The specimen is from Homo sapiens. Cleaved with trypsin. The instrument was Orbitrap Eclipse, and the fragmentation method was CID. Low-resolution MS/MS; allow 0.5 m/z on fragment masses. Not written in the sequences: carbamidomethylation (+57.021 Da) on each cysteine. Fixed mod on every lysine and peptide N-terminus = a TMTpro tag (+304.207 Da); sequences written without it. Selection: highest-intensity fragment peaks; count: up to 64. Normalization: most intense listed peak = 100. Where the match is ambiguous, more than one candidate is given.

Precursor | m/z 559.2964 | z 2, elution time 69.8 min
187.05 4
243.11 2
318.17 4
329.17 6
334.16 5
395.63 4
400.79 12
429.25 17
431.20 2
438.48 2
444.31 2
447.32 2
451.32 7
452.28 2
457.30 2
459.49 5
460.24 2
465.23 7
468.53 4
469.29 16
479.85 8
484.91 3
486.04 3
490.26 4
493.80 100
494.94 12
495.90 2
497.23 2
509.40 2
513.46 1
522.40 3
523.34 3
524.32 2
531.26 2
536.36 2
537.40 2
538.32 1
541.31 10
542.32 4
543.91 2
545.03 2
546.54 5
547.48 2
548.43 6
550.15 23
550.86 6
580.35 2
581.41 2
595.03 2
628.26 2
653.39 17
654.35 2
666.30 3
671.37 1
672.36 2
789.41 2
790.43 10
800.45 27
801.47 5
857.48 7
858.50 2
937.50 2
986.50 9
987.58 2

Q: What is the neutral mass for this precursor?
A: M = (m/z − 1.00728) × 2 = 1116.578 Da.

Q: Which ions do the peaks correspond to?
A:
* 318.17 = y3
* 334.16 = a1
* 465.23 = y4
* 490.26 = b2
* 550.15 = precursor-H2O²⁺
* 628.26 = y5
* 653.39 = b3
* 654.35 = b3+i
* 800.45 = b4
* 801.47 = b4+i
* 857.48 = b5
* 858.50 = b5+i
* 986.50 = b6
* 987.58 = b6+i

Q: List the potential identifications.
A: GQYFGEL [confident]

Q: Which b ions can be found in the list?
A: b2, b3, b4, b5 and b6.

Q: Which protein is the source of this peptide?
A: cAMP-dependent protein kinase type II-alpha regulatory subunit (PRKAR2A, P13861), residues 333 to 339 (shared; other genes: 1).